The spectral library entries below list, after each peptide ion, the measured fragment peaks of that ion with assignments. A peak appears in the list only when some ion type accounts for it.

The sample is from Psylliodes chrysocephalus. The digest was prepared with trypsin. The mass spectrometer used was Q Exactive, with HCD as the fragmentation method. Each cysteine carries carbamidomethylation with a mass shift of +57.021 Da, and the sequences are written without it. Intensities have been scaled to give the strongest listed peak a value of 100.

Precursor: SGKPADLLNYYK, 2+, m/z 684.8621
129.102 100 y_1-H2O
130.087 3 y_1-NH3
136.076 11 imm. Y
141.102 2 PA-CO internal
147.113 6 y_1
169.097 1 PA internal
186.124 19 GK internal
228.134 2 LN internal
255.145 2 b_3-H2O
273.155 8 b_3
284.124 3 PAD internal
310.176 5 y_2
370.208 2 b_4
397.209 3 PADL internal
441.244 1 b_5
473.238 3 y_3
510.291 3 PADLL internal
548.787 9 y_9²⁺
587.283 6 y_4
604.323 2 y_10-NH3²⁺
612.835 5 y_10²⁺
624.333 3 PADLLN internal
669.351 1 b_7
700.365 3 y_5
782.433 1 b_8
813.451 4 y_6
896.483 2 b_9
928.480 4 y_7
999.511 5 y_8
1059.537 2 b_10
1079.546 3 y_9-NH3
1096.566 50 y_9
Assignment confidence: 0.99

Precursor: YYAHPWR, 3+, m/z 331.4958
70.066 9 imm. P
110.072 33 imm. H
136.076 100 imm. Y
175.119 10 y_1
181.108 6 AH-CO internal
209.103 15 AH internal
229.629 15 y_3²⁺
298.158 25 y_4²⁺
299.136 5 a_2
333.677 7 y_5²⁺
344.171 2 y_2-NH3
361.198 8 y_2
372.166 8 YAH internal
406.697 2 y_6-NH3²⁺
415.208 10 y_6²⁺
441.225 1 y_3-NH3
458.251 48 y_3
595.307 5 y_4
666.342 2 y_5
Assignment confidence: 0.99

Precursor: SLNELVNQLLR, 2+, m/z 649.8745
101.071 8 imm. Q
102.055 7 imm. E
173.128 100 a_2
175.119 27 y_1
201.123 47 b_2
216.098 14 NE-CO internal
226.083 15 NE-H2O internal
228.134 12 LN internal
242.150 18 QL internal
244.093 48 NE internal
288.203 17 y_2
315.166 15 b_3
357.177 26 LNE internal
401.285 12 y_3
426.198 8 b_4-H2O
427.182 10 b_4-NH3
444.209 24 b_4
539.281 5 b_5-H2O
557.291 13 b_5
626.358 5 y_5-NH3
643.388 71 y_5
742.457 92 y_6
855.542 57 y_7
984.586 27 y_8
1081.593 6 y_9-NH3
1098.624 44 y_9
Assignment confidence: 0.99